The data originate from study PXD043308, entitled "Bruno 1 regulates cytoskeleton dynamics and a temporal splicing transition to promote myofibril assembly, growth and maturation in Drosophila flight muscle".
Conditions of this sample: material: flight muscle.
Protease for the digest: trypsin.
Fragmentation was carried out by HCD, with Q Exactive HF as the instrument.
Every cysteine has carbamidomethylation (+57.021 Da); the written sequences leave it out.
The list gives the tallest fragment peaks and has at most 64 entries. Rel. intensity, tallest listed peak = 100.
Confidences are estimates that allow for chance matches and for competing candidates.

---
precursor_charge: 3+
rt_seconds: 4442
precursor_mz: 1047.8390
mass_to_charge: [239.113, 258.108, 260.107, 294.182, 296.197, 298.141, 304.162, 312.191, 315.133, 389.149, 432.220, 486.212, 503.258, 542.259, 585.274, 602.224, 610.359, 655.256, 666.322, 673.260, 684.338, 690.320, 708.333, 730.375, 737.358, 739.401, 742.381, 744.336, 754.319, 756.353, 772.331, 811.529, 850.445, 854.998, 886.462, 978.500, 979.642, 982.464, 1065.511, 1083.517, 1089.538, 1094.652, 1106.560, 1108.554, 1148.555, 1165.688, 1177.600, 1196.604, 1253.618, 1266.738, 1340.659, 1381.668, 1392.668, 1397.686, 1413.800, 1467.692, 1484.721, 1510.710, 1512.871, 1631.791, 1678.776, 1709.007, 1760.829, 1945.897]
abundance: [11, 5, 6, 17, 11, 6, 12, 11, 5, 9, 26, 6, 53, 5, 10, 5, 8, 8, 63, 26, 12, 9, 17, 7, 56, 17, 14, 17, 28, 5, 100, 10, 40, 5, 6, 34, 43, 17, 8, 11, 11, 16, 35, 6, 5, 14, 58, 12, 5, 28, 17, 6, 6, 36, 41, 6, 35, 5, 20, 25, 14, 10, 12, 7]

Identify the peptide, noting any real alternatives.
THTM(ox)DAVPLTLGQEFSGYAQQLAYAQER [firm, 99%]

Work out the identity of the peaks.
b2 = 239.11, int(QE) = 258.11, int(PLT-H2O) = 294.18, y2 = 304.16, int(PLT) = 312.19, int(GQE) = 315.13, y3 = 432.22, y4 = 503.26, b10++ = 542.26, b5 = 602.22, int(PLTLGQ) = 610.36, b6-H2O = 655.26, y5 = 666.32, b6 = 673.26, b7-CH4SO = 708.33, y6 = 737.36, a7 = 744.34, b7-H2O = 754.32, b7 = 772.33, y7 = 850.45, y8 = 978.50, b9 = 982.46, b10-H2O = 1065.51, b10 = 1083.52, y9-NH3 = 1089.54, y9 = 1106.56, y10 = 1177.60, b11 = 1196.60, b12 = 1253.62, y11 = 1340.66, b13 = 1381.67, y25-H2O++ = 1392.67, y12 = 1397.69, y13-NH3 = 1467.69, y13 = 1484.72, b14 = 1510.71, y14 = 1631.79, y15 = 1760.83, y17 = 1945.90